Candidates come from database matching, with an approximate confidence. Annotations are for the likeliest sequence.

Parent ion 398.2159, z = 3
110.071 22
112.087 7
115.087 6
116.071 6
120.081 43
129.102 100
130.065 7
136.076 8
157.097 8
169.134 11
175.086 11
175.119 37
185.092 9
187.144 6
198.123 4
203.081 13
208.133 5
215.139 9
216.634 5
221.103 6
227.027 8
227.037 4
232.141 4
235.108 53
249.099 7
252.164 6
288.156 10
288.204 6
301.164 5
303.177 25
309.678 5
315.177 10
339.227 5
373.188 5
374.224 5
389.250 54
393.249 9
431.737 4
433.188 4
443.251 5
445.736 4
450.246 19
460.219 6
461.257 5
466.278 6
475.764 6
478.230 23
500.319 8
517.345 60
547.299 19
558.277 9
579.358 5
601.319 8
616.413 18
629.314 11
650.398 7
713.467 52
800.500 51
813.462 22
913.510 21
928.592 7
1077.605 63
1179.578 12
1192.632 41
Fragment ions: 175.119 [y(1)+ +R] | 232.141 [y(2)+ +G] | 303.177 [y(3)+ +A] | 450.246 [y(4)+ +F] | 547.299 [y(5)+ +P] | 1077.605 [y(9)+] | 288.156 [b(4)++] | 445.736 [b(7)++ +APF] | 913.510 [y(8)-NH3+] | 558.277 [b(4)-NH3+] | 629.314 [b(5)-NH3+] | 235.108 [a(2)+] | 1192.632 [precursor+] | 373.188 [internal-PFAG] | 112.087 [imm(R-NH3)] | 120.081 [imm(F)]
Rank 1: DFRRAPFAGR
Certainty: firm
Modified residues: none; Backbone bonds with an ion: 7 of 9; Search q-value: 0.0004; Measured neutral mass: 1191.626 Da; Order not shown by the fragments: F2-R4

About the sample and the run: Sample from Homo sapiens. Sample details: material: lung tumor tissue; clinical group: non-small cell lung carcinoma; extract: MHC class I immunoprecipitation (W6/32), eluted peptides. Sample preparation did not include digestion with a protease. Note that the instrument was orbitrap.